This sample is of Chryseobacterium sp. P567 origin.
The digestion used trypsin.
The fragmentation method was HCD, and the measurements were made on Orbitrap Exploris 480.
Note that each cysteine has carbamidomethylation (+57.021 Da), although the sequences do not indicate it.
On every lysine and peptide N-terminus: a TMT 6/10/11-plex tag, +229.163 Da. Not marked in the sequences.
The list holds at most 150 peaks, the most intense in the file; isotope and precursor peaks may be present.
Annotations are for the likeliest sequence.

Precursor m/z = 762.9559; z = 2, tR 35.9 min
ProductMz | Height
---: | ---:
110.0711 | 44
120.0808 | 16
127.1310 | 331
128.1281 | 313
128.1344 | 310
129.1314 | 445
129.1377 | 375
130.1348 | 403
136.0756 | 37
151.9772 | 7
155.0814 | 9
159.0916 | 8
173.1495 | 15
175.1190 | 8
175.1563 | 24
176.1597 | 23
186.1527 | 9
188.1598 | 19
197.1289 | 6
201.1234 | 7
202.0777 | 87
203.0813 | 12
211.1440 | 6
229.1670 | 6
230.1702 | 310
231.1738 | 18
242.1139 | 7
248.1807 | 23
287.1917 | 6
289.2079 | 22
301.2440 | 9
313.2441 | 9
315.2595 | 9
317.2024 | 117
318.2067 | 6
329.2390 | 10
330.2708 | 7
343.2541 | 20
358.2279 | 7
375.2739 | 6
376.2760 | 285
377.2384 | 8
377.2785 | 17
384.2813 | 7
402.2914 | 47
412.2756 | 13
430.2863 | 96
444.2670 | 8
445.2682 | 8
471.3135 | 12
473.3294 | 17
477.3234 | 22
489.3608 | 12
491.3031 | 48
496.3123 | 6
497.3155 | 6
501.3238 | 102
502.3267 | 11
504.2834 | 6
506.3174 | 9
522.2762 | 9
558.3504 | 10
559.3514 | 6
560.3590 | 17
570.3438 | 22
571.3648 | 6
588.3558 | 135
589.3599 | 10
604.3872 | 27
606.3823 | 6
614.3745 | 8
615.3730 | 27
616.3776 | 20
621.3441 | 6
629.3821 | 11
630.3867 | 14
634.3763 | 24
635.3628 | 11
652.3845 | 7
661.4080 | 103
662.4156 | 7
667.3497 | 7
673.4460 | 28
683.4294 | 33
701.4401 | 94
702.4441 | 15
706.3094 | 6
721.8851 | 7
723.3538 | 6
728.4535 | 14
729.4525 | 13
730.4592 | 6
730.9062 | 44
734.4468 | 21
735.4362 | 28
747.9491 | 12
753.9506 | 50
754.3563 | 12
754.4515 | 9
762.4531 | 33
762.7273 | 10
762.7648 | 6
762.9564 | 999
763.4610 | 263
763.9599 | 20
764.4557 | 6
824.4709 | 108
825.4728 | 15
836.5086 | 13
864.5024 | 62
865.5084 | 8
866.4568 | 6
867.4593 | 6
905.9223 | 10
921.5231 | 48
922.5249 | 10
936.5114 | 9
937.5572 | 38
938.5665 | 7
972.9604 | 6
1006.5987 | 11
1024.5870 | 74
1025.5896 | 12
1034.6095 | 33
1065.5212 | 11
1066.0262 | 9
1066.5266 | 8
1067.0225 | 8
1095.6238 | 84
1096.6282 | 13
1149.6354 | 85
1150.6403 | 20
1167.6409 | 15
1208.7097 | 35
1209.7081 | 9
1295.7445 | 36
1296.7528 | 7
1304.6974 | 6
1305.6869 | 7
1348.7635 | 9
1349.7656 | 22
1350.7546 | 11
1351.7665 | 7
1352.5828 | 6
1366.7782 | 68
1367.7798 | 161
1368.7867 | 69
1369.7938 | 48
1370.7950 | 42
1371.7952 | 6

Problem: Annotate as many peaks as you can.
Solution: y1+ +K = 376.2760, y2+ +D = 491.3031, y3+ +L = 604.3872, y4+ +G = 661.4080, y5+ +Y = 824.4709, y6+ +L = 937.5572, y7+ +S = 1024.5870, y8+ +A = 1095.6238, y9+ +I = 1208.7097, b1+ +S = 317.2024, b2+ +I = 430.2863, b3+ +A = 501.3238, b4+ +S = 588.3558, b5+ +L = 701.4401, b6+ +Y = 864.5024, b7+ +G = 921.5231, b8+ +L = 1034.6095, b9+ +D = 1149.6354, y7-NH3++ = 504.2834, b2-H2O+ = 412.2756, b4-H2O+ = 570.3438, b5-H2O+ = 683.4294, a1+ = 289.2079, a2+ = 402.2914, a3+ = 473.3294, a4+ = 560.3590, a5+ = 673.4460, a6+ = 836.5086, parent-H2O++ = 753.9506, parent++ = 762.9564, internal SL = 201.1234, Imm-Y = 136.0756, cleaved tag = 230.1702, reporter ion = 127.1310, reporter ion = 128.1281, reporter ion = 128.1344, reporter ion = 129.1314, reporter ion = 129.1377, reporter ion = 130.1348, cleaved tag iso1 = 231.1738, b1+ iso1 = 318.2067, y1+ iso1 = 377.2785, b3+ iso1 = 502.3267, b4+ iso1 = 589.3599, y4+ iso1 = 662.4156, b5+ iso1 = 702.4441, parent-H2O++ iso1 = 754.4515, parent++ iso1 = 763.4610, parent++ iso2 = 763.9599, parent++ iso3 = 764.4557, y5+ iso1 = 825.4728, b6+ iso1 = 865.5084, b7+ iso1 = 922.5249, y6+ iso1 = 938.5665, y7+ iso1 = 1025.5896, y8+ iso1 = 1096.6282, b9+ iso1 = 1150.6403, y9+ iso1 = 1209.7081

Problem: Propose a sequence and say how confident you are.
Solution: SIASLYGLDK - 0.99

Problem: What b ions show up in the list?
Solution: b1, b2, b3, b4, b5, b6, b7, b8 and b9.